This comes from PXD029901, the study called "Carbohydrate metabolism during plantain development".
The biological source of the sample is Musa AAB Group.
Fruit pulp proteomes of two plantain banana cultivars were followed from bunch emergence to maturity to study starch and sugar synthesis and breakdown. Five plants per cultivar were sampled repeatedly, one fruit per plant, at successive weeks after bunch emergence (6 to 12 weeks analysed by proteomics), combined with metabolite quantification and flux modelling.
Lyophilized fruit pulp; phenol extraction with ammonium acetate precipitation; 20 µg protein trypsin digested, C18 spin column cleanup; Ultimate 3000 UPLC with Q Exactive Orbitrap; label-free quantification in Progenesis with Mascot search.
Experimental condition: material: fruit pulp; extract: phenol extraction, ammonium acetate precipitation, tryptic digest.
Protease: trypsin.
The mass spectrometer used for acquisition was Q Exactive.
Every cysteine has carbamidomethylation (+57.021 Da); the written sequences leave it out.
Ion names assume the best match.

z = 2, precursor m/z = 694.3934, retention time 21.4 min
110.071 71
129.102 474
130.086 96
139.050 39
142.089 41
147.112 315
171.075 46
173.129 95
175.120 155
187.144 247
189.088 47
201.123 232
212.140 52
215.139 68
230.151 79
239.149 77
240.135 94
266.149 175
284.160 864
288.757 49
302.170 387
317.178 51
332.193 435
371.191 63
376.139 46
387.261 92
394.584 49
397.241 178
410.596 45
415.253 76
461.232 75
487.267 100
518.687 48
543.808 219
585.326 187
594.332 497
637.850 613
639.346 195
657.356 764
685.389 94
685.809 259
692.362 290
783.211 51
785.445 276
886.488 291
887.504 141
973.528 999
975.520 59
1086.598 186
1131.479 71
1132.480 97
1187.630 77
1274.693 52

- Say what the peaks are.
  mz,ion
129.102,y1-H2O
130.086,y1-NH3
147.112,y1
171.075,int(ST-H2O)
173.129,a2
187.144,int(TI-CO)
189.088,int(ST)
201.123,b2
212.140,int(TK-H2O)
215.139,int(TI)
230.151,int(TK)
284.160,b3-H2O
302.170,b3
317.178,int(STK)
332.193,y3
387.261,a4
397.241,b4-H2O
415.253,b4
461.232,y4
487.267,y9 2+
543.808,y10 2+
585.326,b6-H2O
594.332,y11 2+
637.850,y12 2+
639.346,y6-H2O
657.356,y6
685.389,p-H2O 2+
785.445,y7
886.488,y8
973.528,y9
1086.598,y10
1274.693,y12

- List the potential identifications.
  ISTISTKPVEGQK
Confidence: 0.99

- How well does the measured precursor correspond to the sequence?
  The m/z calculates to 694.3932, so the error is +0.3 ppm.

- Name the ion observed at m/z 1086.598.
  m/z 1086.598 is assigned as y10, that is, the last 10 residues (ISTKPVEGQK), charge 1+.

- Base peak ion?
  Ion: y9. m/z: 973.528. Corresponds to the last 9 residues (STKPVEGQK), charge 1+.